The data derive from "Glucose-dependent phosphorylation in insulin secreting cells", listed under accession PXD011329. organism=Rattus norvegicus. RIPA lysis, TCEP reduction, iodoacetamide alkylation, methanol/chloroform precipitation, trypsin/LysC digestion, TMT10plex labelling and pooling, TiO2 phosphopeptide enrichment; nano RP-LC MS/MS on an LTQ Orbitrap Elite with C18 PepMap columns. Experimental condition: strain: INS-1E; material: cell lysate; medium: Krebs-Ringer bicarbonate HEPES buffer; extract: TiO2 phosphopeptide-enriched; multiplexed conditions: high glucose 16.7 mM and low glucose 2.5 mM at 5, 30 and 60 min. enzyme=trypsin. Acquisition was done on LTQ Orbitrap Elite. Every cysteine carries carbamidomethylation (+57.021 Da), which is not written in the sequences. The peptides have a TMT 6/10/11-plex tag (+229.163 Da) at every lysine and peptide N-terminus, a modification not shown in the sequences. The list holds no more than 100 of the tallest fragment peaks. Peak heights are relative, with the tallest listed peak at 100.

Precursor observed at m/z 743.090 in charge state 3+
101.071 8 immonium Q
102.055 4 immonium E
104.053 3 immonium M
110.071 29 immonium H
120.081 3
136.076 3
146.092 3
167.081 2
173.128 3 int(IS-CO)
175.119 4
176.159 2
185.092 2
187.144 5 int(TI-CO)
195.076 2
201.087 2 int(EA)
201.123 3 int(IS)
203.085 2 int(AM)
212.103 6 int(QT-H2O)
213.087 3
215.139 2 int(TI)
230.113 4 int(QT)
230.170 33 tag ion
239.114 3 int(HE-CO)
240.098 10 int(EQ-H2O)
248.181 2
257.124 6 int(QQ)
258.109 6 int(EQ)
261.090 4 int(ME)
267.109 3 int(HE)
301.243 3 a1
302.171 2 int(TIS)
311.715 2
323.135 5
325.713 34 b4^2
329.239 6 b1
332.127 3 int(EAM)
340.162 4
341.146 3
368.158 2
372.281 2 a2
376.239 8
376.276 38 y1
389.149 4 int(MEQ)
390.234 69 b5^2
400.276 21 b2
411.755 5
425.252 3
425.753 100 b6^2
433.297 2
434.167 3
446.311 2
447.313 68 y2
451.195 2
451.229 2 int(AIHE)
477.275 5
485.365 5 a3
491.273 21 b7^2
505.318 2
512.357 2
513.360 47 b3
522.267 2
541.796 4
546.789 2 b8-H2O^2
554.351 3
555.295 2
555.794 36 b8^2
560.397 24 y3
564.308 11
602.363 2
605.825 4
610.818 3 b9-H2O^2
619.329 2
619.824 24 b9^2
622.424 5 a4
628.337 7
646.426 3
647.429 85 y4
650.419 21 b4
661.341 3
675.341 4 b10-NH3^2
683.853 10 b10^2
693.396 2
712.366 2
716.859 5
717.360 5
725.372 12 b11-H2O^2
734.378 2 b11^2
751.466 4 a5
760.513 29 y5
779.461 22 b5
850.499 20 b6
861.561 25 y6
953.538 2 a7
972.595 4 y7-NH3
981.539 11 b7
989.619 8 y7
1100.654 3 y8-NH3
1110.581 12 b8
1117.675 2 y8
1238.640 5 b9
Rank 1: VAIHEAMEQQTISIAK [near certain, 99%]
Modified residues: only the fixed ones; Calculated monoisotopic mass: 2226.2448 Da; Matched intensity: 87%; Bonds covered: 15 of 15; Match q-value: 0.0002; Residues the ladder does not order: none